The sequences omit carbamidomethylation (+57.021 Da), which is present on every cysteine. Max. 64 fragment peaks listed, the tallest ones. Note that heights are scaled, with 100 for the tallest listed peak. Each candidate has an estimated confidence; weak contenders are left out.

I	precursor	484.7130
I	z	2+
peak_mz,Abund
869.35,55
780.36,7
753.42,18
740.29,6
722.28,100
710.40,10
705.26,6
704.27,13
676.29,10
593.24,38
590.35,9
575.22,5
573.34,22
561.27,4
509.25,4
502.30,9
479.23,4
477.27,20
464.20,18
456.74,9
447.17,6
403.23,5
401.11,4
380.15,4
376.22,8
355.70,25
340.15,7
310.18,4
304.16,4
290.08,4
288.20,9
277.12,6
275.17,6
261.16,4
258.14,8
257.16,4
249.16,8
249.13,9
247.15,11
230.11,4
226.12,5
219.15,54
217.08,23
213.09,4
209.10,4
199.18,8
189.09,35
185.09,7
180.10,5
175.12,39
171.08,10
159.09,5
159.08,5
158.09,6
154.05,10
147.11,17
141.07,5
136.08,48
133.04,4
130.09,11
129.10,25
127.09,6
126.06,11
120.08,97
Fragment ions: y5 = 722.28, imm(F) = 120.08, y6 = 869.35, a2 = 219.15, y1 = 175.12, y4 = 593.24, y3 = 464.20, y5-H2O = 704.27, b2 = 247.15, FE-CO internal = 249.13, FE internal = 277.12, y5-NH3 = 705.26, y1-NH3 = 158.09, y3-NH3 = 447.17, y4-H2O = 575.22, imm(C(cam)) = 133.04, y2 = 304.16, EC internal = 290.08
Best candidate: VFEECER - near certain, 99%
Elemental formula: C40H61N11O15S; Share of listed intensity explained: 50%; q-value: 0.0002; Measured neutral mass: 967.411 Da; Order not shown by the fragments: none

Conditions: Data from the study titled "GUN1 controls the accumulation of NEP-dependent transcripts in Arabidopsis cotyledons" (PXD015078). Derived from Arabidopsis thaliana. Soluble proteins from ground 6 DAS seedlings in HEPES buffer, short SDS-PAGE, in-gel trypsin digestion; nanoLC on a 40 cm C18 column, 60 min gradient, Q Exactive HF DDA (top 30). Conditions of this sample: strain: Col-0; genotype: wild type; material: seedlings (cotyledons); treatment: none (no lincomycin); time: 6 days after sowing; extract: soluble protein fraction. Protease used: trypsin.